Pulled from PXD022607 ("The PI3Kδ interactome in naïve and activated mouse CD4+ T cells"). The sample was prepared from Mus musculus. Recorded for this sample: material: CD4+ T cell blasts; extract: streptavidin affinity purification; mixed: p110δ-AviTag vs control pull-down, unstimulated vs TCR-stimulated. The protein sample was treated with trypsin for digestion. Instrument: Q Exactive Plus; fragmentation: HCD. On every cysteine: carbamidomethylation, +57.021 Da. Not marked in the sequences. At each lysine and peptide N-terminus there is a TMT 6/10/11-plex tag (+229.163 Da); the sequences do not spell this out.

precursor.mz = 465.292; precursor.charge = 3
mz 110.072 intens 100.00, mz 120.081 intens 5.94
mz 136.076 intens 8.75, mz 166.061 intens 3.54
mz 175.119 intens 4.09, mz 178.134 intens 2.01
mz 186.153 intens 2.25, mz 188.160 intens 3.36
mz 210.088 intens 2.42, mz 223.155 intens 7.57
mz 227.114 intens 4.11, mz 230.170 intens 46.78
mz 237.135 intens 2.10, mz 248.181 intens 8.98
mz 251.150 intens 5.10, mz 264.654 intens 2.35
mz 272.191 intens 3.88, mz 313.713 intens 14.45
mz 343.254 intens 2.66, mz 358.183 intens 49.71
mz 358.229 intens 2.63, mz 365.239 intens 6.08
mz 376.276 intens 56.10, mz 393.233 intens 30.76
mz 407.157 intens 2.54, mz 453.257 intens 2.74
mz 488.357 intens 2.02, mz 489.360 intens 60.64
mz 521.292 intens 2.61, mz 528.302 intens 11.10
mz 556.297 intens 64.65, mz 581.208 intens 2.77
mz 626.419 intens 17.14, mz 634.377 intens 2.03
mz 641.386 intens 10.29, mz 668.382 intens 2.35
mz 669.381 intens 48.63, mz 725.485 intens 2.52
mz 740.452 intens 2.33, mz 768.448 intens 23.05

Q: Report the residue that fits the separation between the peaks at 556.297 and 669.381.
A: The observed gap, 113.084, agrees with the residue mass of leucine or isoleucine (L/I), 113.084.

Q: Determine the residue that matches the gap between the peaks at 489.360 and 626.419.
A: Gap 137.059: histidine (H), residue mass 137.059.

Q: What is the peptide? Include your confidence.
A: YYIVHLK
How sure: 99%
Other candidates: none

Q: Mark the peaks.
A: 376.276 is y1; 489.360 is y2; 626.419 is y3; 313.713 is y3^2; 725.485 is y4; 393.233 is b1; 556.297 is b2; 669.381 is b3; 768.448 is b4; 453.257 is b5^2; 365.239 is a1; 528.302 is a2; 641.386 is a3; 740.452 is a4; 223.155 is HL-CO internal; 237.135 is VH internal; 251.150 is HL internal; 110.072 is imm(H); 136.076 is imm(Y); 230.170 is intact tag

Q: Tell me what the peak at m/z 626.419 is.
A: The ion at m/z 626.419 is y3, corresponding to the last 3 residues (HLK), charge 1+.